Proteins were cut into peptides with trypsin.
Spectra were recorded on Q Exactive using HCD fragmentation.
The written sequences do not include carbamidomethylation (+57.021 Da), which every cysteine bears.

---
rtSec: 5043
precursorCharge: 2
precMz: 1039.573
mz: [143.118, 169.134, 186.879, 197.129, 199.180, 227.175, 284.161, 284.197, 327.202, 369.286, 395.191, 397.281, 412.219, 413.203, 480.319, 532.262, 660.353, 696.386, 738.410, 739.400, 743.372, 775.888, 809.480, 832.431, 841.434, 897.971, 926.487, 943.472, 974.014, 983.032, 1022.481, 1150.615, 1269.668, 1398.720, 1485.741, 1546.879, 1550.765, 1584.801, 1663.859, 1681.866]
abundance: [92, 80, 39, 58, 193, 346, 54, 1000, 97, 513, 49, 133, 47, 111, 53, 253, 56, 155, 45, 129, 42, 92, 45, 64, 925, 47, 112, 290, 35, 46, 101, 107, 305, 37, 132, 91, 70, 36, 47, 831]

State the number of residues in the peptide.
It has 20 residues.

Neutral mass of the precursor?
Subtract 1.00728 from the m/z and multiply the result by 2: 2077.131 Da.

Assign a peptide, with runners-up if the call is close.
{"ILGIPVSEPTKPGEKPSTDL": "confident"}

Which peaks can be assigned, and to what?
int PV-CO	169.134
int PV	197.129
a2	199.180
b2	227.175
int PVS	284.161
b3	284.197
int PTK	327.202
a4	369.286
b4	397.281
int KPGE	412.219
int PVSE	413.203
y5	532.262
y6	660.353
y14++	743.372
b8	809.480
y16-H2O++	832.431
y16++	841.434
y17++	897.971
y18++	926.487
y9	943.472
b19++	974.014
y19++	983.032
y12	1269.668
y13	1398.720
y14	1485.741
b15	1546.879
y15	1584.801
y16-H2O	1663.859
y16	1681.866

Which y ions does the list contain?
y5, y6, y9, y12, y13, y14, y15, y16, y17, y18 and y19.

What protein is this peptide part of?
PH domain-containing protein (NEMVEDRAFT_v1g239456, A7RMV2), residues 432 to 451.

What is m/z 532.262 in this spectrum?
Identity of m/z 532.262: y5 - the last 5 residues (PSTDL), charge 1+.

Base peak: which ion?
Peak at m/z 284.197, assigned b3: the first 3 residues (ILG), charge 1+.